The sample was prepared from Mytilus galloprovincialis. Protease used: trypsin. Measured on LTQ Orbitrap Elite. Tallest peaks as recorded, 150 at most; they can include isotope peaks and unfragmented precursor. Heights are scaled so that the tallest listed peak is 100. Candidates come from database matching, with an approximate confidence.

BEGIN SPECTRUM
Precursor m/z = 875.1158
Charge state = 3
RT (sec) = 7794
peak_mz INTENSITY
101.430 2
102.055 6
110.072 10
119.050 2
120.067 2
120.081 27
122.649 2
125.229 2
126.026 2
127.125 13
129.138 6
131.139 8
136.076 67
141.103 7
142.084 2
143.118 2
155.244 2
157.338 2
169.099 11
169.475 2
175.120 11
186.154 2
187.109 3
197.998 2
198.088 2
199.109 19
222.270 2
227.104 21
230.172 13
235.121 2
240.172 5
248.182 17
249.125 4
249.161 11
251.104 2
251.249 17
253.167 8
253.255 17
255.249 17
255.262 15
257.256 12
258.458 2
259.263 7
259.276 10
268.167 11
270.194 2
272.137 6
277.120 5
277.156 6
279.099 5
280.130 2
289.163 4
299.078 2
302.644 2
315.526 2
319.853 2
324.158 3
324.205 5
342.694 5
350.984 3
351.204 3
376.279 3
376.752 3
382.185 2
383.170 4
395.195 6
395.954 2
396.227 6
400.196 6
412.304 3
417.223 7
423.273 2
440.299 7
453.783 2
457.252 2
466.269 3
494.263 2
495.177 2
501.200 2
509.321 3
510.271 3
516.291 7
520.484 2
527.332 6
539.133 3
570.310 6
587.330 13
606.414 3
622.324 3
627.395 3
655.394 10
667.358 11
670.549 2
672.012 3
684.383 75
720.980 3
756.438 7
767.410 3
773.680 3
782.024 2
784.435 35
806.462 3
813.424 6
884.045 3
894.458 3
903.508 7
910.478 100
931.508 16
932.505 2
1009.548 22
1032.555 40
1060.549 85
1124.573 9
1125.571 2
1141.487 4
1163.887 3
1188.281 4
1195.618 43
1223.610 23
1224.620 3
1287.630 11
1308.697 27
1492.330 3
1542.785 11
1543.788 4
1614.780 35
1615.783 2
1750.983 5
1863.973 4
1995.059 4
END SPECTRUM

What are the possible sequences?
IRAVSQEFEYIYDVPEPAVQNR
Conf.: 99%

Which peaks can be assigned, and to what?
910.478 y8, 1060.549 b9, 684.383 y6, 136.076 imm Y, 1195.618 a10, 1032.555 a9, 784.435 b7, 1614.780 b13, 120.081 imm F, 1223.610 b10, 1009.548 y9, 227.104 internal-PE, 199.109 internal-PE-CO, 931.508 b8, 127.125 reporter ion, 587.330 y5, 268.167 internal-PAV, 175.120 y1, 249.161 internal-YI-CO, 1287.630 y11, 169.099 internal-PA, 667.358 y6-NH3, 655.394 b6, 1124.573 y10, 131.139 reporter ion, 253.167 b2-NH3, 756.438 a7, 141.103 internal-PA-CO, 440.299 b4, 903.508 a8, 417.223 y3, 516.291 y4, 277.156 internal-YI, 272.137 y2-NH3, 400.196 y3-NH3, 395.195 internal-PEPA, 527.332 b5, 813.424 y7, 396.227 internal-PAVQ, 129.138 reporter ion, 102.055 imm E, 279.099 internal-YD, 277.120 internal-EF, 342.694 y6++, 324.205 b3-NH3, 249.125 internal-EF-CO, 289.163 y2, 412.304 a4, 622.324 internal-PEPAVQ, 1224.620 b10 13C, 627.395 a6, 509.321 b5-H2O, 510.271 internal-PAVQN, 767.410 b7-NH3, 324.158 internal-PEP, 187.109 internal-VS, 494.263 internal-PEPAV, 423.273 b4-NH3, 457.252 b8-H2O++, 270.194 b2, 251.104 internal-YD-CO, 1615.783 b13 13C, 1125.571 y10 13C, 932.505 b8 13C

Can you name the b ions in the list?
b2, b4, b5, b6, b7, b8, b9, b10 and b13.